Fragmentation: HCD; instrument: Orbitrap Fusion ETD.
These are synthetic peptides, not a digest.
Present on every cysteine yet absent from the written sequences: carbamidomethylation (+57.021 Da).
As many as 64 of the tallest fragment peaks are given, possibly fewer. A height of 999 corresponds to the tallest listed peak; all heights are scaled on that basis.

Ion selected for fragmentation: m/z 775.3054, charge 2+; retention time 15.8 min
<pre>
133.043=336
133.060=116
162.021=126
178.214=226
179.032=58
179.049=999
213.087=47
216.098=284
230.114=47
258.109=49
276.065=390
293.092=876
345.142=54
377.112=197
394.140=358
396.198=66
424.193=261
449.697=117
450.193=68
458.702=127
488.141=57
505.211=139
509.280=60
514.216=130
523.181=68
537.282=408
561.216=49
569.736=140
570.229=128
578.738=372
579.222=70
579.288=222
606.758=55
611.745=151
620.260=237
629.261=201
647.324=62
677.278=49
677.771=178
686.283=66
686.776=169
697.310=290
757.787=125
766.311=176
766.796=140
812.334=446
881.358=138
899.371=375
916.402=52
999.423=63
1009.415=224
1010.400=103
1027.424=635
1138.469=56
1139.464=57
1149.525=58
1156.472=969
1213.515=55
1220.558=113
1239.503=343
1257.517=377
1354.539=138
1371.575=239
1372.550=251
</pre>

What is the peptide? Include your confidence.
  SGAAHLCDSQETNC: 99%

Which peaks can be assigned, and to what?
179.049 = y1+ | 293.092 = y2+ | 394.140 = y3+ | 523.181 = y4+ | 216.098 = b3+ | 424.193 = b5+ | 537.282 = b6+ | 697.310 = b7+ | 812.334 = b8+ | 899.371 = b9+ | 450.193 = b9++ | 1027.424 = b10+ | 514.216 = b10++ | 1156.472 = b11+ | 578.738 = b11++ | 1257.517 = b12+ | 629.261 = b12++ | 1371.575 = b13+ | 686.283 = b13++ | 276.065 = y2-NH3+ | 377.112 = y3-NH3+ | 881.358 = b9-H2O+ | 1009.415 = b10-H2O+ | 1010.400 = b10-NH3+ | 505.211 = b10-H2O++ | 1138.469 = b11-H2O+ | 569.736 = b11-H2O++ | 570.229 = b11-NH3++ | 1239.503 = b12-H2O+ | 620.260 = b12-H2O++ | 1354.539 = b13-NH3+ | 677.278 = b13-H2O++ | 677.771 = b13-NH3++ | 396.198 = a5+ | 509.280 = a6+ | 999.423 = a10+ | 766.796 = precursor-NH3++ | 230.114 = QE-CO internal | 258.109 = QE internal | 345.142 = SQE internal | 133.043 = immonium C(cam) | 1139.464 = b11-H2O+ isotope

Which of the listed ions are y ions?
y1, y2, y3 and y4.

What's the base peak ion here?
m/z 179.049: y1+, the last residue (C), charge 1+.